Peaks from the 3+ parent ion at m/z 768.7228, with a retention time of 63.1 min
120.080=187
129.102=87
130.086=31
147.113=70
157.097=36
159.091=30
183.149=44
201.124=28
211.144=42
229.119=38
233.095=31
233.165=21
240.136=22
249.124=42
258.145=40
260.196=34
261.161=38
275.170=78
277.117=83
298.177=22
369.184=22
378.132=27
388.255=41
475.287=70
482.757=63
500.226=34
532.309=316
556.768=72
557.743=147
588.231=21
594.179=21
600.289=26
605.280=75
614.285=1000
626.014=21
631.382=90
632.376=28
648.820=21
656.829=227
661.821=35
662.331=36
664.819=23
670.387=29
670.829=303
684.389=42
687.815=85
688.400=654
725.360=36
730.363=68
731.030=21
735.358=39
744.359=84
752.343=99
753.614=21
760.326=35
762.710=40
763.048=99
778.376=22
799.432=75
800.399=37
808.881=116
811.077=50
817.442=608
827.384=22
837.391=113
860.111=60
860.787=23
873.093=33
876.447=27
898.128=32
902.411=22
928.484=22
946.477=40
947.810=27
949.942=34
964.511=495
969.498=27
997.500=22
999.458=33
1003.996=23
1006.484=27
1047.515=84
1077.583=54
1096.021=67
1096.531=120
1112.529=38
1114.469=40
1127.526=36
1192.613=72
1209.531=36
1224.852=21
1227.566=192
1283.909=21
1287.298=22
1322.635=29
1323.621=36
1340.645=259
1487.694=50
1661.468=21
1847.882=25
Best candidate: LPSVQHSTFDDLFEGVGSLQK, probability 99%
Modified residues: none | Elemental formula: C103H158N26O34 | Monoisotopic mass: 2303.1434 Da | Precursor error: +1.4 ppm | Intensity explained: 78% | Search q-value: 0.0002 | Protein match: Uncharacterized protein C1F5.05c (SPAC1F5.05c, Q10060) | Residues: 103-123 | Taxon: Schizosaccharomyces pombe | Residues the ladder does not order: V4-S7, T8-F9
Fragment assignments: imm. F at 120.080; y1-H2O at 129.102; y1-NH3 at 130.086; y1 at 147.113; int GV at 157.097; a2 at 183.149; int SL at 201.124; b2 at 211.144; int DL at 229.119; int LF-CO at 233.165; int TF at 249.124; y2-NH3 at 258.145; int LF at 261.161; y2 at 275.170; int FE at 277.117; b3 at 298.177; int FDD at 378.132; y3 at 388.255; y4 at 475.287; y9++ at 482.757; y5 at 532.309; b10++ at 556.768; b11-H2O++ at 605.280; b11++ at 614.285; y6 at 631.382; b12-H2O++ at 661.821; y7-H2O at 670.387; b12++ at 670.829; y7 at 688.400; y20+++ at 731.030; b13-H2O++ at 735.358; b13++ at 744.359; p-H2O+++ at 762.710; p-NH3+++ at 763.048; y14++ at 778.376; y8-H2O at 799.432; b14++ at 808.881; y8 at 817.442; b15++ at 837.391; b18-H2O++ at 949.942; y9 at 964.511; b9 at 997.500; y18++ at 1003.996; b19-H2O++ at 1006.484; y19++ at 1047.515; y10 at 1077.583; y20++ at 1096.021; y20++ iso1 at 1096.531; b10 at 1112.529; y11 at 1192.613; b11 at 1227.566; b12-H2O at 1322.635; b12-NH3 at 1323.621; b12 at 1340.645; b13 at 1487.694

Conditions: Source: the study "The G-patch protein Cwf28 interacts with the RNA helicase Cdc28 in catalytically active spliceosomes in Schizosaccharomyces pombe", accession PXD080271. The sample material stems from Schizosaccharomyces pombe. Experimental condition: strain: h- cwf28-TAP::KanMX4; genotype: Cwf28 C-terminally TAP-tagged; material: tandem affinity purification eluate from cells; treatment: bait: Cwf28-TAP; medium: YE + 5S, 32 °C; extract: tandem affinity purification, tryptic digest. The proteins underwent trypsin digestion. Spectra were acquired by HCD fragmentation; the instrument was LTQ Orbitrap Elite.